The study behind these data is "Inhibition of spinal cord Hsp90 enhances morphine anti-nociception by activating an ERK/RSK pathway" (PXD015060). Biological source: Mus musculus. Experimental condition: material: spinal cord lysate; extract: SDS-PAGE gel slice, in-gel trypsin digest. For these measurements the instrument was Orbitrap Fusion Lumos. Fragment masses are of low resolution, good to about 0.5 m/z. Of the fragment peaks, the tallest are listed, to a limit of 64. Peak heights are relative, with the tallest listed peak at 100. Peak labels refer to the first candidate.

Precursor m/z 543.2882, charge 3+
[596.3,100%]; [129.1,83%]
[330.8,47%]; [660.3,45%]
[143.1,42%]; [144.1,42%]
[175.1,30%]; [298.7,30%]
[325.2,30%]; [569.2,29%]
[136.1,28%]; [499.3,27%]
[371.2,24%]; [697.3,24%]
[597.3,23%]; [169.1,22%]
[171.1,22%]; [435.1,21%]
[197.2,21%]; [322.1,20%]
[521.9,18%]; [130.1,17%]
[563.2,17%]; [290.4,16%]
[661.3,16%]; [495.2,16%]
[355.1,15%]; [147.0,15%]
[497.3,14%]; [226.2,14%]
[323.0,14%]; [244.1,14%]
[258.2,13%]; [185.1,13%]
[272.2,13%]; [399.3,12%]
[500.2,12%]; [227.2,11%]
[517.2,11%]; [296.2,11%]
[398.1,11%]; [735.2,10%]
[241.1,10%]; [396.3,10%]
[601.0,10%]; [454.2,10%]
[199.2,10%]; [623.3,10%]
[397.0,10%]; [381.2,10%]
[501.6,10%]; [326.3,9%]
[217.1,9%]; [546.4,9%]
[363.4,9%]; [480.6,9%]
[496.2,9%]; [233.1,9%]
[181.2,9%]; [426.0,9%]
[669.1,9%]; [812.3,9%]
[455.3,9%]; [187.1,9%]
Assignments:
mz,ion
330.8,y5^2+
660.3,y5
143.1,a2
175.1,y1
171.1,b2
435.1,y3
322.1,y2
563.2,y4
661.3,y5 13C
495.2,b5
396.3,b4
623.3,b6
Sequences that fit:
- GLKPVQEDTPQLM[Oxidation]R (very high, 99%)
Molecular formula: C69H118N20O23S
Monoisotopic mass: 1626.8399 Da
Intensity explained: 24%
Species: Mus musculus